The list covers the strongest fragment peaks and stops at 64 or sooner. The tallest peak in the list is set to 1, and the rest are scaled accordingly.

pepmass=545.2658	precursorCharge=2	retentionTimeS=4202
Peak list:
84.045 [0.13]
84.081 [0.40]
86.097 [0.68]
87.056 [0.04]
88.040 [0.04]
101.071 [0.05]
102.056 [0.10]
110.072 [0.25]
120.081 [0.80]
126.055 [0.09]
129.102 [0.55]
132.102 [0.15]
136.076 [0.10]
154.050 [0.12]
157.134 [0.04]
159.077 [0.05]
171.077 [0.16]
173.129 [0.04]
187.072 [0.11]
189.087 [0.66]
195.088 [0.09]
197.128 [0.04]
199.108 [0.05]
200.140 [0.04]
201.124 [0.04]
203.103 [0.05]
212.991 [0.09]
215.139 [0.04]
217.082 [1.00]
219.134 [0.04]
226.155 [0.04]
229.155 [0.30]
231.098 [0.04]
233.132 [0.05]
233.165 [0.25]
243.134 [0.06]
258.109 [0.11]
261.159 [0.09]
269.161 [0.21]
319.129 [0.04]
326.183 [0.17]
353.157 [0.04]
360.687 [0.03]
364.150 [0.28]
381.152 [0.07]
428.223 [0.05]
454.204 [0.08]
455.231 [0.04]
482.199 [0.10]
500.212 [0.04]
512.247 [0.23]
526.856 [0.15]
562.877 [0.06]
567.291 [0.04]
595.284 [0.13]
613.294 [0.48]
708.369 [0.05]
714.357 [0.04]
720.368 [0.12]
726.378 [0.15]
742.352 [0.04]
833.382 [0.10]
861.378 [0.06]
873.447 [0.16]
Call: SEFLTGEGHL
Estimated probability: 99%
Other contenders: none close
Modified residues: none
Chemical formula: C48H72N12O17
Theoretical neutral mass: 1088.5138 Da
Precursor error: +2.9 ppm
Observed mass: 1088.517 Da
Matched peaks:
84.045 → imm. E-H2O
86.097 → imm. L/I
102.056 → imm. E
110.072 → imm. H
120.081 → imm. F
132.102 → y1
159.077 → internal TG
187.072 → internal GE
189.087 → a2
195.088 → internal GH
197.128 → internal LT-H2O
215.139 → internal LT
217.082 → b2
233.165 → internal FL-CO
261.159 → internal FL
269.161 → y2
326.183 → y3
364.150 → b3
381.152 → internal GEGH
428.223 → y8-H2O 2+
512.247 → y5
595.284 → y6-H2O
613.294 → y6
708.369 → y7-H2O
726.378 → y7
873.447 → y8

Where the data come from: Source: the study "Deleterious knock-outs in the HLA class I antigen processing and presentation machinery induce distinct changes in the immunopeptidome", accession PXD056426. The sample was obtained from Homo sapiens. The study examines how knocking out single genes of the HLA class I antigen processing and presentation machinery (B2M, TAP1, TAP2, TAPBP, IRF2, PDIA3, ERAP1, GANAB, SPPL3, CANX, CALR) in isogenic HAP1 cells changes the presented immunopeptidome compared with wild type cells. Three biological replicates per clone were immunoprecipitated for HLA-I peptides and measured by DDA and DIA, alongside shotgun proteomics. No protease was added before measurement. How were the spectra acquired? On Q Exactive HF, using HCD.